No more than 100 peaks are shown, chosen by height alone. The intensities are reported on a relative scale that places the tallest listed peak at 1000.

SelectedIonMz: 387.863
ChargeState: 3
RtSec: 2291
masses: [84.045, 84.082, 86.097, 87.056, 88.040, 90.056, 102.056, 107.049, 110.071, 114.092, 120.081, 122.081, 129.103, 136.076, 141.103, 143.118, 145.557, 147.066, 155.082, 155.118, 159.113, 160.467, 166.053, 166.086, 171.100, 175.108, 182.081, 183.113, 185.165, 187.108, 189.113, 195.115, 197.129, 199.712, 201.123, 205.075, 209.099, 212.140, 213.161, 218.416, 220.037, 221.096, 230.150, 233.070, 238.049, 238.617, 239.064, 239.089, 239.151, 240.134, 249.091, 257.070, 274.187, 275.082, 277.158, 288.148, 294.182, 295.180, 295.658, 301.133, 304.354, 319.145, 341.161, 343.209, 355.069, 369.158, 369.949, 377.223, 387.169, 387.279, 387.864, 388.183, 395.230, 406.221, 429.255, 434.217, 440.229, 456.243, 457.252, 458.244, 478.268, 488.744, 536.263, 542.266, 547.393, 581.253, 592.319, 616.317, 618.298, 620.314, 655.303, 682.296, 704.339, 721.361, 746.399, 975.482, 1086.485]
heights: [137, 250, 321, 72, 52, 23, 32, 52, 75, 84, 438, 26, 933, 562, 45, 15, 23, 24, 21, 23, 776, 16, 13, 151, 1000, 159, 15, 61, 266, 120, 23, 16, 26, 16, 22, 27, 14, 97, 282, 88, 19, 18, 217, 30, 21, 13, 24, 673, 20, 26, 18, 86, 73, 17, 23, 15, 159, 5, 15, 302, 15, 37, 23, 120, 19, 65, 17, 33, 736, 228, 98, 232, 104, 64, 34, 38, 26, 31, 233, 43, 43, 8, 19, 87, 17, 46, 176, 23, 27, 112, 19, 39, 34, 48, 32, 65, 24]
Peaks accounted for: a(2) 159.113; Y immonium 136.076; F immonium 120.081; K-NH3 immonium 84.082; b(4) 457.252; a(5) 592.319; y(2) 294.182; y(1) 166.086; b(2) 187.108; b(3) 343.209; b(5) 620.314; y(3) 395.230; prec+++ 387.864; y(4) 542.266; N immonium 87.056; int RNYM(ox) 581.253; y(4)-CH4SO 478.268; int RNY 434.217; a(4) 429.255; y(3)-H2O 377.223; b(4)-NH3 440.229; y(2)-NH3 277.158; y(3)-H2O++ 189.113
Putative peptide: SVRNYM(ox)TKF [firm, 99%]
Mods: oxidation on M6 | Formula: C51H80N14O15S | Calculated mass: 1160.5648 Da | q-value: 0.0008 | Order not shown by the fragments: S1-V2

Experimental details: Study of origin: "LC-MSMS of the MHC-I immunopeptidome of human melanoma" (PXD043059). The sample analysed here came from Homo sapiens. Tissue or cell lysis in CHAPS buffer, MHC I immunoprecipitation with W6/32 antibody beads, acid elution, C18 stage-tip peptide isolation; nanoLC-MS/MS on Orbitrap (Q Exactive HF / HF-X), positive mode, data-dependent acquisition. Undigested sample; no protease applied.